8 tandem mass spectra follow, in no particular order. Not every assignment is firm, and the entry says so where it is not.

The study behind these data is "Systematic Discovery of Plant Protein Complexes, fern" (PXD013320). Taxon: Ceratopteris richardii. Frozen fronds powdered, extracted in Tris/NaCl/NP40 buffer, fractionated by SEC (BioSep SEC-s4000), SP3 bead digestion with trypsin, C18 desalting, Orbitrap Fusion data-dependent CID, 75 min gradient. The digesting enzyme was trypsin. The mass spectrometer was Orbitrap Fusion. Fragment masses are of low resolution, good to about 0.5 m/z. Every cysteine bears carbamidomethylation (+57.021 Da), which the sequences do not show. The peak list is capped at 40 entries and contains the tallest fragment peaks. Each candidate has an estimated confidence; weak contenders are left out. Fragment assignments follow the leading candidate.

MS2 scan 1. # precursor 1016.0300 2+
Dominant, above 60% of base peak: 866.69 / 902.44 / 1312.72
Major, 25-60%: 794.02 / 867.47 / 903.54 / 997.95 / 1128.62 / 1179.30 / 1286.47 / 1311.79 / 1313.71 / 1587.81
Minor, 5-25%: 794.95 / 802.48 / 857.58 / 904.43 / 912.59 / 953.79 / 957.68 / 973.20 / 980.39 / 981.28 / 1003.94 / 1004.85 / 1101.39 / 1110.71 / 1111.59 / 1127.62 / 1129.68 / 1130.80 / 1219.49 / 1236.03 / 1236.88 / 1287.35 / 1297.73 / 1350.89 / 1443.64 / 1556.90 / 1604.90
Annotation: 1101.39 y10, 1311.79 y12 +PL, 857.58 y16^2, 1286.47 b12, 1287.35 b12 isotope
Shortlist: {"FPASADEPLNMLGVIQAQK selected as M+2": 0.35}

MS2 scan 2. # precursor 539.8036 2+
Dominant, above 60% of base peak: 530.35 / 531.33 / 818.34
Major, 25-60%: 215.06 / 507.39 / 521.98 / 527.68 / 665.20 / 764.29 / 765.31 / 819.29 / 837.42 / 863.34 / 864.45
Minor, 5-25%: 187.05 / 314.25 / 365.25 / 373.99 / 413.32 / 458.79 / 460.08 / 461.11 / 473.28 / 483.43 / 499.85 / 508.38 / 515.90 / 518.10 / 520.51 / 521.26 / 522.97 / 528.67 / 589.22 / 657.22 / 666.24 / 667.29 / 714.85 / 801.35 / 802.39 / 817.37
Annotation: 365.25 y3 +AM[Oxidation]K, 665.20 y6 +QTA, 764.29 y7 +V, 863.34 y8 +V, 215.06 b2 +TL, 314.25 b3 +V, 413.32 b4 +V, 187.05 a2, 530.35 p-18^2, 666.24 y6 isotope, 864.45 y8 isotope
Shortlist: {"TLVVQTAAM[Oxidation]K selected as M+1": 0.55}

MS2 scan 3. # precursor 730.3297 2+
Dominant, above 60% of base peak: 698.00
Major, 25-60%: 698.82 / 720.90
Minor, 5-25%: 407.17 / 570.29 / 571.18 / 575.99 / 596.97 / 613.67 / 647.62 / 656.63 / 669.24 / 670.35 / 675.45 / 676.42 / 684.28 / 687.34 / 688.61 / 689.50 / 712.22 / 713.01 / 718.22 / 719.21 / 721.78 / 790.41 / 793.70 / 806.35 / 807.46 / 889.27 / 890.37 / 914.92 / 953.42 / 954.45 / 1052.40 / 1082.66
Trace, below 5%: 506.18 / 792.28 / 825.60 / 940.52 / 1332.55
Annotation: 407.17 y3 +MTR, 570.29 y4 +Y, 669.24 y5 +V, 806.35 y6 +H, 953.42 y7 +F, 1082.66 y8 +E, 506.18 b4, 790.41 b6 +FH, 889.27 b7 +V, 1052.40 b8 +Y, 596.97 y9-18^2, 720.90 p-18^2, 571.18 y4 isotope, 670.35 y5 isotope, 807.46 y6 isotope, 890.37 b7 isotope, 954.45 y7 isotope
Shortlist: {"M[Oxidation]TQEFHVYMTR selected as M+1": 0.99}
Matched intensity: 41%

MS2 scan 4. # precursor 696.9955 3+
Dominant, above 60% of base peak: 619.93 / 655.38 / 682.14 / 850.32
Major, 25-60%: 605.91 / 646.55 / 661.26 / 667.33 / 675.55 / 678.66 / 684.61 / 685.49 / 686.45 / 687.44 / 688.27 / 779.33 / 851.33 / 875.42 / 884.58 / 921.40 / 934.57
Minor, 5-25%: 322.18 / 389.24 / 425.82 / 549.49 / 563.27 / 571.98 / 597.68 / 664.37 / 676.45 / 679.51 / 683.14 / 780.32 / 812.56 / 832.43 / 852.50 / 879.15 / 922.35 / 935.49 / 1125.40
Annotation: 389.24 y3 +TLR, 664.37 y5 +QM[Oxidation], 779.33 y6 +D, 425.82 y7^2 +A, 812.56 y13^2, 934.57 y15^2 +DE, 1125.40 b9, 563.27 b9^2, 619.93 b10^2 +L, 655.38 b11^2 +A, 832.43 y7-18, 850.32 y7 or b14^2, 780.32 y6 isotope
Shortlist: {"GYDEEIRDFLADQM[Oxidation]TLR selected as M+1": 0.90}
Matched intensity: 35%

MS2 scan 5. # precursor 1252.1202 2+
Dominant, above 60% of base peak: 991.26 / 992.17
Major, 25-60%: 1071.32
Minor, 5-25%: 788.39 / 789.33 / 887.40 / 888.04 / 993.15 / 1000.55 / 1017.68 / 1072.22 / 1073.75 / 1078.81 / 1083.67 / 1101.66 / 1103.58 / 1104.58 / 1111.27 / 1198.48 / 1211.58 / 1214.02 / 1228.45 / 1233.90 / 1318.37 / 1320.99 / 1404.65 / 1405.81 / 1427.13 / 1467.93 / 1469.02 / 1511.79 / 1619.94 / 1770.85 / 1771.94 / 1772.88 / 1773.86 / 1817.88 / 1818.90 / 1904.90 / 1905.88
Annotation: 788.39 y7, 887.40 y8 +V, 1000.55 y9 +L, 1101.66 y10 +T, 1404.65 y13 +GDM, 1619.94 y15 +SQ, 1817.88 y17 +PT, 1904.90 y18 +S, 1083.67 y10-18, 789.33 y7 isotope, 1405.81 y13 isotope, 1818.90 y17 isotope, 1905.88 y18 isotope
Shortlist: {"AVLESVSPTSQGDMTLVNVDLGDR": 0.90}
Matched intensity: 27%

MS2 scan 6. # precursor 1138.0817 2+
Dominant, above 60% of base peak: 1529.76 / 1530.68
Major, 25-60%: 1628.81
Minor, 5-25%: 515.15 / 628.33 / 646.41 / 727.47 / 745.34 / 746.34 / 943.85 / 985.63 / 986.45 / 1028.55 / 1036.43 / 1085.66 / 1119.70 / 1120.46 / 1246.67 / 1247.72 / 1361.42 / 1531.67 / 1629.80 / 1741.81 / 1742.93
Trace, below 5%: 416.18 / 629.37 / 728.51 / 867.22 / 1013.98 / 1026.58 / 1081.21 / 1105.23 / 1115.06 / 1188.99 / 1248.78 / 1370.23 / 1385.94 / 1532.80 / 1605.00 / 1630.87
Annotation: 1036.43 y9, 1246.67 y11 +PL, 1529.76 y14 +PAD, 1628.81 y15 +V, 1741.81 y16 +I, 1013.98 y20^2, 646.41 b7, 745.34 b8 +V, 1028.55 b11 +PAD, 416.18 b5-18, 515.15 b6-18, 628.33 b7-18, 727.47 b8-18, 728.51 b8-18 isotope, 746.34 b8 isotope, 1247.72 y11 isotope, 1530.68 y14 isotope, 1629.80 y15 isotope, 1742.93 y16 isotope
Shortlist: {"TFGGAVIVPADPLSTTNNSAWR selected as M+1": 0.90}
Matched intensity: 74%

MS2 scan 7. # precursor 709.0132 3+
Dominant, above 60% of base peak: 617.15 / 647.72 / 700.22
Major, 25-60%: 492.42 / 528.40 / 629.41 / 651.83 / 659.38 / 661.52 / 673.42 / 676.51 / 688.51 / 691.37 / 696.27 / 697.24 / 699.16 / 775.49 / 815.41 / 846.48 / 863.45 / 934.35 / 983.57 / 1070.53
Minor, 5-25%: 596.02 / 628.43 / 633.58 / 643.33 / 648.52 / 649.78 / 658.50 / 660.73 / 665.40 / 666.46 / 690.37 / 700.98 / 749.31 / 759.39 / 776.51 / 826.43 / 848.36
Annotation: 749.31 y6, 934.35 y8 +NA, 617.15 y11^2 +ANI, 673.42 y12^2 +L, 596.02 b11^2, 688.51 b13^2 +NA
Shortlist: {"ENDPPIILANINADEESNR selected as M+1": 0.65}

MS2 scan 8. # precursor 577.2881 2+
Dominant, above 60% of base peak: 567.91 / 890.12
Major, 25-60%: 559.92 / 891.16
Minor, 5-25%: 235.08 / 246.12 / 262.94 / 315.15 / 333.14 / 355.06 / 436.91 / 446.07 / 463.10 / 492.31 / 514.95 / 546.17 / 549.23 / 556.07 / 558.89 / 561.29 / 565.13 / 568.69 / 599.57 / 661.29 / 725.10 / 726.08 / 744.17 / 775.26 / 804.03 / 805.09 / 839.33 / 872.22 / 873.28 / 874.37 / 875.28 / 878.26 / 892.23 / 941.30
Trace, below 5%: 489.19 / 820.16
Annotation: 246.12 y2 +AR, 333.14 y3 +S, 446.07 y4 +L, 559.92 y5 +N, 661.29 y6 +T, 775.26 y7 +N, 890.12 y8 +D, 262.94 b2 +YV, 820.16 b7, 315.15 y3-18, 872.22 y8-18, 873.28 y8-17, 235.08 a2, 565.13 a5, 567.91 p-18^2, 891.16 y8 isotope
Shortlist: {"YVDNTNLSAR selected as M+1": 0.99}
Matched intensity: 64%